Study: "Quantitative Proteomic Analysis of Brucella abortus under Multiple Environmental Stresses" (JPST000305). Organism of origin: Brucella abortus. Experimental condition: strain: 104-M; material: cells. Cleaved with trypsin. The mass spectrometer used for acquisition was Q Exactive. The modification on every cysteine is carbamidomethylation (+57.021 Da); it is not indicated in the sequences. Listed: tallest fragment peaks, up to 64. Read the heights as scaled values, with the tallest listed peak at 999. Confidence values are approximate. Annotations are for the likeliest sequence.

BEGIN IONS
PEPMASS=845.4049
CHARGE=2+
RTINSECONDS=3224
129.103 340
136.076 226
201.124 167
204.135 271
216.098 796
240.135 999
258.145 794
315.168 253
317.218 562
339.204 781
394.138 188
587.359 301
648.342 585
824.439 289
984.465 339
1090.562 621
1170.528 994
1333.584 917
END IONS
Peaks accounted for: y2 +GK at 204.135, y3 +L at 317.218, y8 at 824.439, y9 +C at 984.465, y11 +GE at 1170.528, y12 +Y at 1333.584, b3 +GVT at 258.145, b3-H2O at 240.135, b4-H2O at 339.204, a2 at 129.103, internal VT at 201.124, imm. Y at 136.076
Candidate sequences:
#1 GVTVYGECGGYMVLGK (confidence 90%)
PTMs: only the fixed ones; Error: +3.0 ppm; Explained intensity: 71%; Source protein: Hydrogenobyrinate a,c-diamide synthase (cobB, Q57CK2); Position in protein: 320-335; Neutral mass: 1688.795 Da; Order not shown by the fragments: G1-T3, G6-E7, G9-V13, G15-K16